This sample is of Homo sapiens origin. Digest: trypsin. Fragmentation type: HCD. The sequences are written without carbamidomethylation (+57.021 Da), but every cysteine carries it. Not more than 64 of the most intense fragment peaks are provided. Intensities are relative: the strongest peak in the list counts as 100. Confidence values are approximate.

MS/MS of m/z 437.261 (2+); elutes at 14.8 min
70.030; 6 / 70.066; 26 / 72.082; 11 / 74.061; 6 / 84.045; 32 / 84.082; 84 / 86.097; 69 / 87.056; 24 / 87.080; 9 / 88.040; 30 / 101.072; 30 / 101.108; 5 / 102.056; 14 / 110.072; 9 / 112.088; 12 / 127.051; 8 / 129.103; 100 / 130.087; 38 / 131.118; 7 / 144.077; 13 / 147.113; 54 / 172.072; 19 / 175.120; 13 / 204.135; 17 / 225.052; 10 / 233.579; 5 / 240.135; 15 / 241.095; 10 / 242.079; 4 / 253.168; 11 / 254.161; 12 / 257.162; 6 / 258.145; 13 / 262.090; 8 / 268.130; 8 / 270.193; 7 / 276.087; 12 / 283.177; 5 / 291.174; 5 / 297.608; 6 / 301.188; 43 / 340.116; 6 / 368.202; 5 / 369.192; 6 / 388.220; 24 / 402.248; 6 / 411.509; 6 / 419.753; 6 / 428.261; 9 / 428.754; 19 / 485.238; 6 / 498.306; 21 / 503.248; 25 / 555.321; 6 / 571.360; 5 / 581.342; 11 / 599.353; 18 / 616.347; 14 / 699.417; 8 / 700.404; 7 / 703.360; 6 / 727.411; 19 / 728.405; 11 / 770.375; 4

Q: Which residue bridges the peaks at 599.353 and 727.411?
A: The gap equals 128.058 and corresponds to glutamine (Q), which has a residue mass of 128.059.

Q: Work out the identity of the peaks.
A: y1 = 147.113, b2 = 270.193, b4 = 498.306, b5 = 599.353, b6 = 727.411, y1-H2O = 129.103, y1-NH3 = 130.087, y2-H2O = 257.162, y2-NH3 = 258.145, b2-NH3 = 253.168, b5-H2O = 581.342, b5-H2O++ = 291.174, a5 = 571.360, a6 = 699.417, p-H2O++ = 428.261, p-NH3++ = 428.754, imm(V) = 72.082, imm(T) = 74.061, imm(E-H2O) = 84.045, imm(K-NH3) = 84.082, imm(L/I) = 86.097, imm(Q) = 101.072, imm(K) = 101.108, imm(E) = 102.056, imm(R-NH3) = 112.088

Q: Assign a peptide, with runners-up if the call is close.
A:
  LRVETQK (prob. 95%)
Likely also present: NGSLDSPGK (2+, m/z 437.72): b2 = 172.072, y2 = 204.135, y3 = 301.188, y4 = 388.220, y5 = 503.248, y7 = 703.360